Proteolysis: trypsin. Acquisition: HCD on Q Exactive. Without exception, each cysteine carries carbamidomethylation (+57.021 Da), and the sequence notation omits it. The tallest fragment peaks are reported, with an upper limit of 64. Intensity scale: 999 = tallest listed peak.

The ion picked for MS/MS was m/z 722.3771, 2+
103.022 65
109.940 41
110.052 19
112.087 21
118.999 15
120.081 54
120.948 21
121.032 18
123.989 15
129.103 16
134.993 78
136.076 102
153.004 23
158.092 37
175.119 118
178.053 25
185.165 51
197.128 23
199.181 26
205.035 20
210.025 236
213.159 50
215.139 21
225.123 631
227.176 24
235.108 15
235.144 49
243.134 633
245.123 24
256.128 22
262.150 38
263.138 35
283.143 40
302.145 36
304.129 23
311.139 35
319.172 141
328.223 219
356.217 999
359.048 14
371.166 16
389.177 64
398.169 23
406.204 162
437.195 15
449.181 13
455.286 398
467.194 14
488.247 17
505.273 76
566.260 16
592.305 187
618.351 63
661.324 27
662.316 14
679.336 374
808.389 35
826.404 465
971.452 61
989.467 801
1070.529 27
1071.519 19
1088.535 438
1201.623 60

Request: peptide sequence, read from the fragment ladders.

Taking the precursor at m/z 722.3771 with its charge of 2+, we get a neutral mass of 1442.740 Da.

y series, reading in from the C-terminus, initial value water plus a proton (19.018):
y1 175.119: +156.101 = R
y2 262.150: +87.031 = S
y3 319.172: +57.022 = G
y4 406.204: +87.032 = S
y5 505.273: +99.069 = V
y6 592.305: +87.032 = S
y7 679.336: +87.031 = S
y8 826.404: +147.068 = F
y9 989.467: +163.063 = Y
y10 1088.535: +99.068 = V
y11 1201.623: +113.088 = L/I
MH+ - last y ion: 242.12 = possibly E + L/I, or K + N (order not shown)

The b series is read from the N-terminus and starts from a proton (1.007):
b2 243.134: +242.127 = possibly E + L/I, or K + N (order not shown)
b3 356.217: +113.083 = L/I
b4 455.286: +99.069 = V
b5 618.351: +163.065 = Y

The steps fix {242.127}LVYFSSVSGSR, where a mass stands for residues that they leave open. Leu and Ile weigh the same, so both are written L.

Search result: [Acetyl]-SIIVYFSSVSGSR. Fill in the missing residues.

242.127 = [Acetyl]-SI (calculated 242.127)
The peptide's calculated mass is 1442.741 Da.

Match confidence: 0.99
Peak assignments: 112.087 imm(R-NH3), 120.081 imm(F), 136.076 imm(Y), 158.092 y1-NH3, 175.119 y1, 185.165 internal IV-CO, 199.181 internal II-CO, 213.159 internal IV, 215.139 a2, 225.123 b2-H2O, 227.176 internal II, 235.108 internal FS, 235.144 internal VY-CO, 243.134 b2, 245.123 y2-NH3, 262.150 y2, 263.138 internal VY, 283.143 internal YF-CO, 302.145 y3-NH3, 311.139 internal YF, 319.172 y3, 328.223 a3, 356.217 b3, 389.177 y4-NH3, 398.169 internal YFS, 406.204 y4, 455.286 b4, 488.247 y5-NH3, 505.273 y5, 592.305 y6, 618.351 b5, 661.324 y7-H2O, 662.316 y7-NH3, 679.336 y7, 808.389 y8-H2O, 826.404 y8, 971.452 y9-H2O, 989.467 y9, 1070.529 y10-H2O, 1071.519 y10-NH3, 1088.535 y10, 1201.623 y11